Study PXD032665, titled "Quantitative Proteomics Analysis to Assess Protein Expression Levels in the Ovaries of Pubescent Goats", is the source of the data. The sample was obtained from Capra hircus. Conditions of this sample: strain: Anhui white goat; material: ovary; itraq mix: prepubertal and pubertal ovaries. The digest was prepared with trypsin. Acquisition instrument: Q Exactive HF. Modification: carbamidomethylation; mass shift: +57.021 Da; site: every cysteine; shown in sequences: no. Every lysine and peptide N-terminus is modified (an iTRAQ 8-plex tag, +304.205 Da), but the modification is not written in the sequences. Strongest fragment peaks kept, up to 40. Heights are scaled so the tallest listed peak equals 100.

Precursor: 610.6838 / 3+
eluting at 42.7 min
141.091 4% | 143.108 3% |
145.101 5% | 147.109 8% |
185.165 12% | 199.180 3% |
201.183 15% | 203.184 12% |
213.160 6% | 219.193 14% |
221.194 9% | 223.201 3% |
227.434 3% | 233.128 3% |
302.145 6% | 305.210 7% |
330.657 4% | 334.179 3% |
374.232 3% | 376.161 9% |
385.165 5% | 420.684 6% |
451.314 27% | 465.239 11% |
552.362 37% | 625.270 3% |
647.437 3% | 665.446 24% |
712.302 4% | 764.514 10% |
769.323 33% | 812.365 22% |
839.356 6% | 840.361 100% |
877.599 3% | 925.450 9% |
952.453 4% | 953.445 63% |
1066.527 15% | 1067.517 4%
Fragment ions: int(IV-CO) 185.165; int(IV) 213.160; intact tag 305.210; y1 451.314; b1 465.239; y2 552.362; b2 625.270; y3-H2O 647.437; y3 665.446; b3 712.302; y4 764.514; b4 769.323; a5 812.365; b5 840.361; y5 877.599; a6 925.450; b6 953.445; b7 1066.527
Assignment: CCSGAIIVLTK, 99%
Formula: C65[13C]14H140N20[15N]2O22S2 | Calculated mass: 1829.0364 Da | Precursor error: -3.7 ppm | Cleavages seen: 10 of 10 | Protein's organism: Capra hircus | Observed mass: 1829.030 Da